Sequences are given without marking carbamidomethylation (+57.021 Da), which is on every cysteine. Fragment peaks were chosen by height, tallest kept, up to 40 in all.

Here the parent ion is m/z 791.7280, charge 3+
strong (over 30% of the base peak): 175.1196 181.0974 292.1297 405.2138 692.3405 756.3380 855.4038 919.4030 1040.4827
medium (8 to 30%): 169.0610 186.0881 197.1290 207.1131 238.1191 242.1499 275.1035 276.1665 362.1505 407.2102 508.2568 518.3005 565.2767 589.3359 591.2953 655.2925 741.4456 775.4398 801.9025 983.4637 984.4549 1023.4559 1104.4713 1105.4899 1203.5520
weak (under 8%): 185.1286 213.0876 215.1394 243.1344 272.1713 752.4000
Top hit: YQIIKELFAYGQYTM[+15.9949]TMTR (prob. 99%)
Calculated mass: 2372.1545 Da | Precursor error: +3.2 ppm | Intensity explained: 75% | Cleavages seen: 12 of 18 | From protein: Putative Vitamin B12 transporter BtuB (NITMOv2_1830, A0A0K2GBC1) | Organism: Nitrospira moscoviensis | Observed mass: 2372.162 Da
Fragment annotation: {"y1+": 175.12, "y2+": 276.17, "y3+": 407.21, "y4+": 508.26, "y5+": 655.29, "y6+": 756.34, "y7+": 919.40, "y9+": 1104.47, "b2+": 292.13, "b3+": 405.21, "b4+": 518.30, "b6+": 775.44, "y5-CH4SO+": 591.30, "y6-CH4SO+": 692.34, "y7-CH4SO+": 855.40, "y8-CH4SO+": 983.46, "y9-CH4SO+": 1040.48, "y10-CH4SO+": 1203.55, "b2-NH3+": 275.10, "int(GQ)": 186.09, "int(EL-CO)": 215.14, "int(QI)": 242.15, "int(EL)": 243.13}

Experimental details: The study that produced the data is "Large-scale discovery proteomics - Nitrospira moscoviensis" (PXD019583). The sample analysed here came from Nitrospira moscoviensis. Experimental condition: strain: M-1; genome: NZ_CP011801.1; material: cells; medium: NOB mineral salts medium with nitrite; setting: membrane bioreactor, steady state; extract: membrane protein fraction (DDM solubilised). Enzymatic digestion was performed using trypsin. Instrument: Q Exactive.